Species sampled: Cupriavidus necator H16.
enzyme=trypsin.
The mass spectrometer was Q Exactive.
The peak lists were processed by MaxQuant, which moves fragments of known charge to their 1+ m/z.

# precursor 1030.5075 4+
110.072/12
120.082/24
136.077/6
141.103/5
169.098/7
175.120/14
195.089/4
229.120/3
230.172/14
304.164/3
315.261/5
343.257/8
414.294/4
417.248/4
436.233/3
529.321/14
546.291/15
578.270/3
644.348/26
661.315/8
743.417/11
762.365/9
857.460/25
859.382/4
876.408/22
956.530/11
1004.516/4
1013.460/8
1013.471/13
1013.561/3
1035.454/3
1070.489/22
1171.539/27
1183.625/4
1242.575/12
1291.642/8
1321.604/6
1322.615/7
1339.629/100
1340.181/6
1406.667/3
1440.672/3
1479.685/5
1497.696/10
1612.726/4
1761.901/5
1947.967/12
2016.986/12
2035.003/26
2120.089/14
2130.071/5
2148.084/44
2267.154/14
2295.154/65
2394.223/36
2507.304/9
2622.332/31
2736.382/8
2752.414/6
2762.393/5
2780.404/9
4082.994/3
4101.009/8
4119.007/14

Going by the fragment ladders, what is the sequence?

The neutral mass of the precursor (m/z 1030.5075, 4+) is 4118.001 Da.

For the y series, read from the C-terminus and start from water plus a proton (19.018):
y1 175.120: +156.102 = R
y2 304.164: +129.044 = E
y3 417.248: +113.084 = L/I
y4 546.291: +129.043 = E
y5 661.315: +115.024 = D
y6 762.365: +101.050 = T
y7 876.408: +114.043 = N
y8 1013.460: +137.052 = H
y9 1070.489: +57.029 = G
y10 1171.539: +101.050 = T
y11 1242.575: +71.036 = A
y12 1339.629: +97.054 = P
y13 1440.672: +101.043 = T
y14 1497.696: +57.024 = G
y15 1612.726: +115.030 = D
Subtracting the last y ion from MH+: 2506.28 = a gap that this step does not resolve

With a proton (1.007) as the starting point, the b ladder from the N-terminus reads:
b1 343.257: +342.250 = L/I with the terminal +229.16
b2 414.294: +71.037 = A
b3 529.321: +115.027 = D
b4 644.348: +115.027 = D
b5 743.417: +99.069 = V
b6 857.460: +114.043 = N
b7 956.530: +99.070 = V
b(n) 1291.642: +335.112 = a gap that this step does not resolve
b(n) 1761.901: +470.259 = a gap that this step does not resolve
b(n) 1947.967: +186.066 = a gap that fits W, or A + D, or E + G (order open)
b(n) 2035.003: +87.036 = S
b(n) 2148.084: +113.081 = L/I
b(n) 2295.154: +147.070 = F
b(n) 2394.223: +99.069 = V
b(n) 2507.304: +113.081 = L/I
b(n) 2622.332: +115.028 = D
b(n) 2780.404: +158.072 = a gap that fits A + S, or G + T (order open)

So far the sequence reads (+229.16)-LADDVNV(335.112 Da)(470.259 Da)(186.066 Da)SLFVLDGTPATGHNTDELER, with masses in place of the unread parts. L is written for L/I.

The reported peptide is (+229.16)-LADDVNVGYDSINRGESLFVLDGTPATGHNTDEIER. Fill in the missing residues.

- GYD: calculated 335.112, observed 335.112
- SINR: calculated 470.260, observed 470.259
- GE: calculated 186.064, observed 186.066
Total: 4118.003 Da calculated, 4118.001 Da from the precursor.

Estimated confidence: 99%
Annotated peaks: 1339.629 -> y(12) | 2295.154 -> b(19) | 2148.084 -> b(18) | 2394.223 -> b(20) | 2622.332 -> b(22) | 1171.539 -> y(10) | 644.348 -> b(4) | 2035.003 -> b(17) | 857.460 -> b(6) | 120.082 -> imm F | 876.408 -> y(7) | 1070.489 -> y(9) | 546.291 -> y(4) | 4119.007 -> p | 529.321 -> b(3) | 2267.154 -> a(19) | 230.172 -> intact tag | 175.120 -> y(1) | 2120.089 -> a(18) | 2016.986 -> b(17)-H2O | 110.072 -> imm H | 1242.575 -> y(11) | 1947.967 -> b(16) | 956.530 -> b(7) | 743.417 -> b(5) | 1497.696 -> y(14) | 2507.304 -> b(21) | 762.365 -> y(6) | 2780.404 -> b(24) | 1291.642 -> b(10) | 343.257 -> b(1) | 661.315 -> y(5) | 1013.460 -> y(8) | 169.098 -> internal PA | 136.077 -> imm Y | 1340.181 -> b(23)++ | 2752.414 -> a(24) | 2762.393 -> b(24)-H2O | 2130.071 -> b(18)-H2O | 315.261 -> a(1) | 141.103 -> internal PA-CO | 1479.685 -> y(14)-H2O | 1761.901 -> b(14) | 417.248 -> y(3) | 1612.726 -> y(15) | 414.294 -> b(2) | 859.382 -> y(7)-NH3 | 195.089 -> internal GH | 1440.672 -> y(13) | 304.164 -> y(2) | 229.120 -> internal LD | 578.270 -> internal PATGHN